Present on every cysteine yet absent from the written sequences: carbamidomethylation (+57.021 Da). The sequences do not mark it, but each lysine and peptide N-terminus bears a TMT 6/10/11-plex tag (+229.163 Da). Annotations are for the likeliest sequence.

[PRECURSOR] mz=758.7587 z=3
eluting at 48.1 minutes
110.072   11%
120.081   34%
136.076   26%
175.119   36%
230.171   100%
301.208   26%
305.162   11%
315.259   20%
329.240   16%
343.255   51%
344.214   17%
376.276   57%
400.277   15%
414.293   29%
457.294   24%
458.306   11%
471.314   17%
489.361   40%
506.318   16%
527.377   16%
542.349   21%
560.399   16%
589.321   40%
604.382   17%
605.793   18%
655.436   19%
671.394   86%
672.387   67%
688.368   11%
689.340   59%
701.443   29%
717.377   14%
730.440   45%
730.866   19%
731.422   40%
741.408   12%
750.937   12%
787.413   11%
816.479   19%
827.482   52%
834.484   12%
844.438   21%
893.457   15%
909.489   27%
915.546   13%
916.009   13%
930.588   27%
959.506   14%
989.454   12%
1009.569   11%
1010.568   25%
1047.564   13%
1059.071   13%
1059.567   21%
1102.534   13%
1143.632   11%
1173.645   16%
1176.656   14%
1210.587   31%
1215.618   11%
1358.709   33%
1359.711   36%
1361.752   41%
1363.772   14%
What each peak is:
230.171 → intact tag
344.214 → b1
376.276 → y1
457.294 → b2
489.361 → y2
604.382 → y3
701.443 → y4
909.489 → y14²⁺
Assignment: NLPPQEQMISALPDIK + a sodium ion in place of a proton (+21.982 Da) (site open) (about even)
Precursor neutral mass: 2273.254 Da

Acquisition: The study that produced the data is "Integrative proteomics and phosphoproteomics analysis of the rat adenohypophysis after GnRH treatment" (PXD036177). The sample was taken from Rattus norvegicus. Recorded for this sample: material: adenohypophysis; multiplexed conditions: negative control and GnRH (gonadorelin) treated. For digestion, trypsin was used. Instrument and fragmentation method: Q Exactive HF, HCD.